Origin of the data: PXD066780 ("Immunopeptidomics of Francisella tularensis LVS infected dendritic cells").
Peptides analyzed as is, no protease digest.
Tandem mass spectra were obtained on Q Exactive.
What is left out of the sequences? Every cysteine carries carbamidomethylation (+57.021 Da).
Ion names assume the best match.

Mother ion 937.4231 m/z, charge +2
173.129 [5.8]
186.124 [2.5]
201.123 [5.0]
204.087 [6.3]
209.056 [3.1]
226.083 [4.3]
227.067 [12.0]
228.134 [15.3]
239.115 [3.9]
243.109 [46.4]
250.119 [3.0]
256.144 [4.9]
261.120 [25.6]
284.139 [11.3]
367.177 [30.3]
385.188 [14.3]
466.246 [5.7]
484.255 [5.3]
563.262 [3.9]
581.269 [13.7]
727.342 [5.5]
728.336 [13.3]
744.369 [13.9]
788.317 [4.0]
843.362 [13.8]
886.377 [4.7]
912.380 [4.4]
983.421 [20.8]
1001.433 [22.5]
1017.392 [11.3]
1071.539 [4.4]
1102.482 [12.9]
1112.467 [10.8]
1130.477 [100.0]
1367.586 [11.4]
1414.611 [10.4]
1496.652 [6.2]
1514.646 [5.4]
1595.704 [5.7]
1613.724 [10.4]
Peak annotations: y2 = 261.120 | y6 = 744.369 | b3 = 228.134 | b6 = 581.269 | b7 = 728.336 | b8 = 843.362 | b10 = 1001.433 | b11 = 1130.477 | b14 = 1514.646 | b15 = 1613.724 | y2-H2O = 243.109 | y6-NH3 = 727.342 | b6-H2O = 563.262 | b9-H2O = 912.380 | b10-H2O = 983.421 | b11-H2O = 1112.467 | b14-H2O = 1496.652 | b15-H2O = 1595.704 | a11 = 1102.482 | int TV-CO = 173.129 | int TV = 201.123 | int TH = 239.115 | int PW-CO = 256.144 | int PW = 284.139 | int PWT-H2O = 367.177 | int PWT = 385.188 | int PWTV = 484.255
Best hit: IGGDTHFDSAEPWTVQN
Assignment confidence: confident, 99%
Modifications: none | Elemental formula: C82H116N22O29 | Calculated monoisotopic mass: 1872.8279 Da | Error: +2.0 ppm | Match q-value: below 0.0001 | Observed mass: 1872.832 Da